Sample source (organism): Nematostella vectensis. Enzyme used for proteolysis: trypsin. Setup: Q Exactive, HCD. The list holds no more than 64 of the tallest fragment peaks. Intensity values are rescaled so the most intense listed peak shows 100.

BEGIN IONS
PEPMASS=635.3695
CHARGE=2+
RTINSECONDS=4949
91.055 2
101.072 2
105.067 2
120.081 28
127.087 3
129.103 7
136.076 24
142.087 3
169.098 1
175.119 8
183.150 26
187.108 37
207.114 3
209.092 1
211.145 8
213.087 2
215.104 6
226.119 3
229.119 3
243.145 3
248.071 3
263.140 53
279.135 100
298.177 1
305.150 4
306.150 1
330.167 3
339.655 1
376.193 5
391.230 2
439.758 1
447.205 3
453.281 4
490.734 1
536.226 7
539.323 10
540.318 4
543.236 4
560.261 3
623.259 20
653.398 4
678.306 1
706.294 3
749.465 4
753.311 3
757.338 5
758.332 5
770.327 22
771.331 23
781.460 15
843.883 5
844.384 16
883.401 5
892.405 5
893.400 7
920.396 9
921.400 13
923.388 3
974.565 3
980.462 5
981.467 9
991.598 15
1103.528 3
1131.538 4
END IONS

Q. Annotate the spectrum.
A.
imm(Q): 101.072
imm(Y): 136.076
b2-NH3: 226.119
b2: 243.145
y2: 279.135
PVT internal: 298.177
b7²⁺: 391.230
b8²⁺: 439.758
PVTLQ internal: 539.323
b5: 540.318
b6: 653.398
b7: 781.460
b9-NH3: 974.565
b9: 991.598

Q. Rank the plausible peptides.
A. NKPVTLQPIPY (confident)

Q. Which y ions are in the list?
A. y2.

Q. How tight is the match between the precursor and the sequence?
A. Computed m/z 635.3637, giving +9.1 ppm error.

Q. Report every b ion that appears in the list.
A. b2, b5, b6, b7, b8 and b9.